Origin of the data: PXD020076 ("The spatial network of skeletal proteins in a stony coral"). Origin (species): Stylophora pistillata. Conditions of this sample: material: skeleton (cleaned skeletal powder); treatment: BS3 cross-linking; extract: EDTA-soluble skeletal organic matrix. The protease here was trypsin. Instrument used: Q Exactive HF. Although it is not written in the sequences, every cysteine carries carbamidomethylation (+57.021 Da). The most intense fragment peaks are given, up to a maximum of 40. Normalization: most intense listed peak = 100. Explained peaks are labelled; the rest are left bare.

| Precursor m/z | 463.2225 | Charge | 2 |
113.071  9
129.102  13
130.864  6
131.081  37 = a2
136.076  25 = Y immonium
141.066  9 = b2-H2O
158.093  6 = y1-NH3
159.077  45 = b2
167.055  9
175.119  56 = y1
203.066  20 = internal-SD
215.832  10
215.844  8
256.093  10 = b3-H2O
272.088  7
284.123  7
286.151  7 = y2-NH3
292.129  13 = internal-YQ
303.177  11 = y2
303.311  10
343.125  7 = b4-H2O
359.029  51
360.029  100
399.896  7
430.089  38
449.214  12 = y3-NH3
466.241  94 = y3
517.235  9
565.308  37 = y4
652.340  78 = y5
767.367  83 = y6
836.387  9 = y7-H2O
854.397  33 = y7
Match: ASDSVYQR (0.99)
Precursor error: +0.4 ppm | Share of listed intensity explained: 68% | Backbone bonds with an ion: 7 of 7 | Source protein: Zona pellucida sperm-binding protein 2 (ZP2, A0A2B4RGS2) | Location: 238-245 | Species: Stylophora pistillata